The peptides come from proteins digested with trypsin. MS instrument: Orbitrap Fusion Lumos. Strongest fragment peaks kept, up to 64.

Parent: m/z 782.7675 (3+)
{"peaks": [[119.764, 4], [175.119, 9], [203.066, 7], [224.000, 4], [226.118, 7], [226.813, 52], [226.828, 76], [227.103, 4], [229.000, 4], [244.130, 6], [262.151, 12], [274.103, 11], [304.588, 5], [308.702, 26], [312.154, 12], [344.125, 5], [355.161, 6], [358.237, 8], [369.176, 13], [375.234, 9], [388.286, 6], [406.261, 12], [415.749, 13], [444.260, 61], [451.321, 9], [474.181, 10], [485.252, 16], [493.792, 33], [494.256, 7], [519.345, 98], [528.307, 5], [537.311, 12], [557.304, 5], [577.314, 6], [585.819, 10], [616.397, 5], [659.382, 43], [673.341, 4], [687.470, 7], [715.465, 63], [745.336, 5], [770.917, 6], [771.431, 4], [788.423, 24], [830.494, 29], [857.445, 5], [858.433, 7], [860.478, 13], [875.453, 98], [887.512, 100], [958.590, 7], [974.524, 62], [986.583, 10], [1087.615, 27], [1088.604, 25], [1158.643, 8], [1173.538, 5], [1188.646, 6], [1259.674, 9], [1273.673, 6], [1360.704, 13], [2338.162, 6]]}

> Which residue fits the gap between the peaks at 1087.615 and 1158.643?
The distance between the peaks is 71.028, which fits the residue mass of alanine (A), 71.037.

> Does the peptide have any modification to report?
Yes, it carries a TMTpro tag on the N-terminus and deamidation on N5.

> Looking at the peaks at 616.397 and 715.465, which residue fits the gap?
Here the gap is 99.068, a match for valine (V) with its residue mass of 99.068.

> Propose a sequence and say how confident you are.
[TMTpro]-TLPVN[Deamidated]GVSDALVSEGNLLSR
Confidence: secure
Close rivals: none

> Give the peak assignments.
175.119 [y1] | 262.151 [y2] | 375.234 [y3] | 659.382 [y6] | 788.423 [y7] | 875.453 [y8] | 974.524 [y9] | 1087.615 [y10] | 1158.643 [y11] | 1273.673 [y12] | 1360.704 [y13] | 406.261 [b1] | 519.345 [b2] | 616.397 [b3] | 715.465 [b4] | 830.494 [b5] | 887.512 [b6] | 986.583 [b7] | 1188.646 [b9] | 1259.674 [b10] | 857.445 [y8-H2O] | 858.433 [y8-NH3] | 687.470 [a4] | 958.590 [a7] | 203.066 [SD internal] | 226.118 [GVS-H2O internal] | 244.130 [GVS internal] | 274.103 [SDA internal] | 312.154 [PVN[Deamidated] internal] | 369.176 [PVN[Deamidated]G internal]

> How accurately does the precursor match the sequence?
Compared with the calculated m/z (782.7660), the error amounts to +1.9 ppm.

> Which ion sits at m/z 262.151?
Assignment for m/z 262.151: y2, i.e. the last 2 residues (SR), charge 1+.

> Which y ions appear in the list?
y1, y2, y3, y6, y7, y8, y9, y10, y11, y12 and y13.

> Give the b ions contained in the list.
b1, b2, b3, b4, b5, b6, b7, b9 and b10.